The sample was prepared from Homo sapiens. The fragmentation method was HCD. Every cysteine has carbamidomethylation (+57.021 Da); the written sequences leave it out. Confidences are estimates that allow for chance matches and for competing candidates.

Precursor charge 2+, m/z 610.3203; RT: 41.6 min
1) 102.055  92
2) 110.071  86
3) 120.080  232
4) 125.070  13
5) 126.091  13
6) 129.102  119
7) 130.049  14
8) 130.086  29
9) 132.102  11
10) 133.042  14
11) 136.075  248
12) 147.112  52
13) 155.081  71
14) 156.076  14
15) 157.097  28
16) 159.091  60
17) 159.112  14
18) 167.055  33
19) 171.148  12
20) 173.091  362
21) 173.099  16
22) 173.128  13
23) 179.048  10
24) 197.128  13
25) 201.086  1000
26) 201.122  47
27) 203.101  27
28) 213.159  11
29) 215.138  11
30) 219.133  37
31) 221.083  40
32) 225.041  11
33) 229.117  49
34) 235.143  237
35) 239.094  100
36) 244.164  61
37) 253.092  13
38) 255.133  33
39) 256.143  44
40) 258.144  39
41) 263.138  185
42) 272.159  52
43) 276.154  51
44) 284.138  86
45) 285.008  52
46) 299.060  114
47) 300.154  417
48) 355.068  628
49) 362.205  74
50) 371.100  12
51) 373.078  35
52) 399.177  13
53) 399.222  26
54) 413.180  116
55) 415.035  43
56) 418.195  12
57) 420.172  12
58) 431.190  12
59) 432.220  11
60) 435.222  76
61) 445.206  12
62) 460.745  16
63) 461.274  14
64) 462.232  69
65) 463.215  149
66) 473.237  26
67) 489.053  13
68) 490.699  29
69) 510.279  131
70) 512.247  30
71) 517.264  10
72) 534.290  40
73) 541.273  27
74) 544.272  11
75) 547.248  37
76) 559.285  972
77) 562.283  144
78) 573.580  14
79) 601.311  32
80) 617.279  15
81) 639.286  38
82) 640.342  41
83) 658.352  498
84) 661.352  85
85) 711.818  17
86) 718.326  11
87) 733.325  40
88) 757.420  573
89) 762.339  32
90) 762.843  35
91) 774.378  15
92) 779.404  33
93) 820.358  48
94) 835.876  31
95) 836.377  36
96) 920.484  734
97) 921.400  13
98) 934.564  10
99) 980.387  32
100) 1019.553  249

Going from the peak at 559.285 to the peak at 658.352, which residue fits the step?
Spacing 99.067 -> valine (V), residue mass 99.068.

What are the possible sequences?
AEVYVVPWEK (prob. 99%)

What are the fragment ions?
{"b2": 201.086, "y4": 559.285, "y7": 920.484, "y6": 757.420, "y5": 658.352, "b3": 300.154, "a2": 173.091, "y8": 1019.553, "imm. Y": 136.075, "int(VY-CO)": 235.143, "int(VY)": 263.138, "b4": 463.215, "b5": 562.283, "y8++": 510.279, "y1-H2O": 129.102, "int(PWE)": 413.180, "imm. E": 102.055, "int(PW)": 284.138, "b6": 661.352, "a4": 435.222, "int(VYV)": 362.205, "y3": 462.232, "imm. W": 159.091, "a3": 272.159, "y1": 147.112, "y2": 276.154, "int(EV)": 229.117, "int(EV-CO)": 201.122, "int(PW-CO)": 256.143, "y5-H2O": 640.342, "a5": 534.290, "y2-H2O": 258.144, "precursor-H2O++": 601.311, "int(VPWE)": 512.247, "y1-NH3": 130.086, "y4-H2O": 541.273, "y7++": 460.745, "int(VYVV)": 461.274, "int(VP)": 197.128, "b4-H2O": 445.206, "b5-H2O": 544.272}

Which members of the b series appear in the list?
b2, b3, b4, b5 and b6.

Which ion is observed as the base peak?
At m/z 201.086 the ion is b2, which denotes the first 2 residues (AE), charge 1+.